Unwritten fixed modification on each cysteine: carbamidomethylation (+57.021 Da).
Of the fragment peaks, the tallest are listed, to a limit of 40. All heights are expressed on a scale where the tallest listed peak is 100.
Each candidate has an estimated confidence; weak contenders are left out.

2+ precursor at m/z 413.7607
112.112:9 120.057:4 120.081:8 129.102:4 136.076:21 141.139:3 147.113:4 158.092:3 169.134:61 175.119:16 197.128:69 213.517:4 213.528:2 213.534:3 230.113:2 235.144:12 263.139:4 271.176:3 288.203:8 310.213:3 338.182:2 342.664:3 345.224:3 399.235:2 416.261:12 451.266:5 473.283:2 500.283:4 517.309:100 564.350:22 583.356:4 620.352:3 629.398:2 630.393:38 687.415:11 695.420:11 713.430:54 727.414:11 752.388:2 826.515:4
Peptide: (+26.02)-LGITQLR (0.35)
Fragment ions: y1+ (175.119), y2+ (288.203), y3+ (416.261), y4+ (517.309), y5+ (630.393), y6+ (687.415), b2+ (197.128), b3+ (310.213), y1-NH3+ (158.092), y2-NH3+ (271.176), y3-NH3+ (399.235), y4-NH3+ (500.283), a1+ (112.112), a2+ (169.134), precursor+ (826.515), TQ internal (230.113)

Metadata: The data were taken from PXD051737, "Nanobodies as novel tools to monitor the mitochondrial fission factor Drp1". Sample origin: Homo sapiens. Sample details: strain: HEK293; material: cell lysate pull-down (bound fraction); extract: nanotrap immunoprecipitation. The proteins underwent trypsin digestion. Tandem mass spectra were obtained on Q Exactive HF. Fragment peaks have been charge-reduced to 1+ wherever their charge could be determined.